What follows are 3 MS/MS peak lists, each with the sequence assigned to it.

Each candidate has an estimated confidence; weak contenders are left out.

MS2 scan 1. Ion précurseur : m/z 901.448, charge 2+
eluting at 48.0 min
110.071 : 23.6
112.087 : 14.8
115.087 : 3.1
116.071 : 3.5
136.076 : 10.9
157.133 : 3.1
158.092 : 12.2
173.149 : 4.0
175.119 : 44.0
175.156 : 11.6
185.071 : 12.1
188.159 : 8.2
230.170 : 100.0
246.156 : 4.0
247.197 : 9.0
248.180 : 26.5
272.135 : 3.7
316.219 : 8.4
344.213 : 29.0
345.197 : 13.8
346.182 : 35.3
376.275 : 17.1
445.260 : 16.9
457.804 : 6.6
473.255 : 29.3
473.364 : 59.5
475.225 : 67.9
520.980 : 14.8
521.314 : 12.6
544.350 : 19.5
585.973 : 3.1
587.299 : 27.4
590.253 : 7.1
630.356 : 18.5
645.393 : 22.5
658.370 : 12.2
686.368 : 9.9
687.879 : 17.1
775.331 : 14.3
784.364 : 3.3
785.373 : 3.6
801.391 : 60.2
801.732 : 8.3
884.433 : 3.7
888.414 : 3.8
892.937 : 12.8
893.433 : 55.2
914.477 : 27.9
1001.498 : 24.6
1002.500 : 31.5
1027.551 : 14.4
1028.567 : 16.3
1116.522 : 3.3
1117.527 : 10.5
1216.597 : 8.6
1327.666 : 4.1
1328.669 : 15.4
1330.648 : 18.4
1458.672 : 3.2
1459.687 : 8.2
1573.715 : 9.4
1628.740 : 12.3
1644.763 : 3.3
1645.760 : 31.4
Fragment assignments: immonium R-NH3 = 112.087, y1-NH3 = 158.092, y1 = 175.119, whole tag = 230.170, y2-NH3 = 272.135, a1 = 316.219, b1 = 344.213, y3 = 346.182, a2 = 445.260, b2 = 473.255, y4 = 475.225, b3 = 587.299, y5 = 590.253, a4 = 658.370, b4 = 686.368, y7 = 775.331, b5-NH3 = 784.364, b5 = 801.391, y8 = 888.414, parent-NH3²⁺ = 892.937, b6 = 914.477, y9 = 1001.498, b7 = 1027.551, y10 = 1116.522, b10 = 1327.666, y13 = 1458.672
Possible identities:
- [+229.1629]-NENVDIIANDQ[+0.9840]GNR	high

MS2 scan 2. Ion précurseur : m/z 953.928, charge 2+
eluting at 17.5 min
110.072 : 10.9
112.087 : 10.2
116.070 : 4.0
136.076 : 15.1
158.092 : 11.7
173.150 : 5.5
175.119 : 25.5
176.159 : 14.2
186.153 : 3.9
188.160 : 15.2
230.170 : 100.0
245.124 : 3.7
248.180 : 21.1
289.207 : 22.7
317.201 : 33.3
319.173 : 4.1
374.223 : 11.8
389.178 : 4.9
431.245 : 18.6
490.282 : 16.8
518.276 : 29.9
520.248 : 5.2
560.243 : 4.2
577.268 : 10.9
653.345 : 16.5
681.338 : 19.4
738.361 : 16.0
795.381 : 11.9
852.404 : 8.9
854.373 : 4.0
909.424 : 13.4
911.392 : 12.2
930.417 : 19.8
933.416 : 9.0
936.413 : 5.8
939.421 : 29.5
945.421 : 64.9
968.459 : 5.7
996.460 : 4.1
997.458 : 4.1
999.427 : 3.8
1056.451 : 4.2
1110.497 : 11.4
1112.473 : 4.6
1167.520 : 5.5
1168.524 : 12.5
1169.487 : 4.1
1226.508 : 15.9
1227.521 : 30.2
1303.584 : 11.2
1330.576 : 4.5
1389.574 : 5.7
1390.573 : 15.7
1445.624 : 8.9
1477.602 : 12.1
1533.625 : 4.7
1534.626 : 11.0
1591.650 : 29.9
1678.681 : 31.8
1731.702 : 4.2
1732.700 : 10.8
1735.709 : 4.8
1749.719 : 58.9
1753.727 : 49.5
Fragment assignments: immonium R-NH3 = 112.087, immonium Y = 136.076, y1-NH3 = 158.092, y1 = 175.119, whole tag = 230.170, y2-NH3 = 245.124, a1 = 289.207, b1 = 317.201, y3 = 319.173, b2 = 374.223, y4-NH3 = 389.178, b3 = 431.245, a4 = 490.282, b4 = 518.276, y6 = 520.248, y7-NH3 = 560.243, y7 = 577.268, a5 = 653.345, b5 = 681.338, b6 = 738.361, b7 = 795.381, b8 = 852.404, y10 = 854.373, b9 = 909.424, y11 = 911.392, parent-NH3²⁺ = 945.421, a10 = 968.459, b10 = 996.460, b10 13C = 997.458, b12 = 1110.497, y14 = 1112.473, b13 = 1167.520, y15 = 1169.487, y16 = 1226.508, b14 = 1330.576, y17 = 1389.574, y19 = 1533.625
Possible identities:
- [+229.1629]-SGGSYGGGGSGGGYGGGSGSR	very high

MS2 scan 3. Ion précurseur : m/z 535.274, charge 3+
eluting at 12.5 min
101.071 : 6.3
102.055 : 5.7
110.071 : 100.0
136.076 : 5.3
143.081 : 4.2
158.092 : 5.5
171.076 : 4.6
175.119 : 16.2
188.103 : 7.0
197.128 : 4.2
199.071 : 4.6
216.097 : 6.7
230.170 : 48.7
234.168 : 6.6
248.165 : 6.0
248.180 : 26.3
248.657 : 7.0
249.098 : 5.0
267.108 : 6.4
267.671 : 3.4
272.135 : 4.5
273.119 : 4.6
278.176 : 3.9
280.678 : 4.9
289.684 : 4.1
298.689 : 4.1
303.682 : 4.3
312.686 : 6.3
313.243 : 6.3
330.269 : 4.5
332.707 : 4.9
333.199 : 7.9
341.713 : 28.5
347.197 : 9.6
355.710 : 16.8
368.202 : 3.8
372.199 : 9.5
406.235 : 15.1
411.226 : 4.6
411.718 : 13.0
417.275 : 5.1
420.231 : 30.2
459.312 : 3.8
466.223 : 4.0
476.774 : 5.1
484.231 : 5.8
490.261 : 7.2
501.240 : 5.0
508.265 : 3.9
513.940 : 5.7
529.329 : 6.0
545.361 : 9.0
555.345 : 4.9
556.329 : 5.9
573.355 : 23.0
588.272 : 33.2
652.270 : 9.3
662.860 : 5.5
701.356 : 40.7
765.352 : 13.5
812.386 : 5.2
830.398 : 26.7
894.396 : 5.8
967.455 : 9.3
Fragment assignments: immonium E = 102.055, immonium H = 110.071, y1-NH3 = 158.092, y1 = 175.119, a2 = 188.103, b2-NH3 = 199.071, b2 = 216.097, whole tag = 230.170, HE-H2O internal = 249.098, HE internal = 267.108, y2-NH3 = 272.135, b3-H2O²⁺ = 278.176, b4-NH3²⁺ = 347.197, b4²⁺ = 355.710, y3-CH4SO = 372.199, b5-H2O²⁺ = 411.226, b5-NH3²⁺ = 411.718, b5²⁺ = 420.231, TK[+229.1629] internal = 459.312, b6²⁺ = 476.774, y4-CH4SO = 501.240, parent-CH4SO³⁺ = 513.940, a3 = 545.361, b3-H2O = 555.345, b3-NH3 = 556.329, b3 = 573.355, y5-CH4SO = 588.272, y5 = 652.270, y6-CH4SO = 701.356, y6 = 765.352, y7-CH4SO = 830.398, y7 = 894.396, y8-CH4SO = 967.455
Possible identities:
- NTK[+229.1629]HEISEM[+15.9949]NR	very high

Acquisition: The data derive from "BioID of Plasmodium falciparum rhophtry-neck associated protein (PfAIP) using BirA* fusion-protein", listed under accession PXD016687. The sample derives from Plasmodium falciparum. The enzyme used for digestion was trypsin.